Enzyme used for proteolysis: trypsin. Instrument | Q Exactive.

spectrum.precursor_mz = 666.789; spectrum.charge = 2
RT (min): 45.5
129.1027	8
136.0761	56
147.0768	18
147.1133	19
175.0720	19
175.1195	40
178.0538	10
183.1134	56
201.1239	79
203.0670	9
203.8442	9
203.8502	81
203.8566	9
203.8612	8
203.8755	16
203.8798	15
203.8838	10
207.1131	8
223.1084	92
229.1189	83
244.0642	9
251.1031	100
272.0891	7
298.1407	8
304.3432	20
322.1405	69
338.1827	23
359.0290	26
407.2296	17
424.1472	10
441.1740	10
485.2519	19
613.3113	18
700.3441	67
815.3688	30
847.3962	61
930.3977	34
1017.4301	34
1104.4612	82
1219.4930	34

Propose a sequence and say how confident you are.
1) LDSSDDSQFYR	secure

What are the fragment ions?
y1 175.12
y2 338.18
y3 485.25
y4 613.31
y5 700.34
y6 815.37
y7 930.40
y8 1017.43
y9 1104.46
y10 1219.49
b2 229.12
b3-H2O 298.14
a2 201.12
internal SS-CO 147.08
internal SS 175.07
internal DS 203.07
imm Y 136.08

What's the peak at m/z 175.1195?
That's y1 at m/z 175.1195, in other words the last residue (R), charge 1+.

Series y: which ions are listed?
y1, y2, y3, y4, y5, y6, y7, y8, y9 and y10.

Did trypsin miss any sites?
No, none.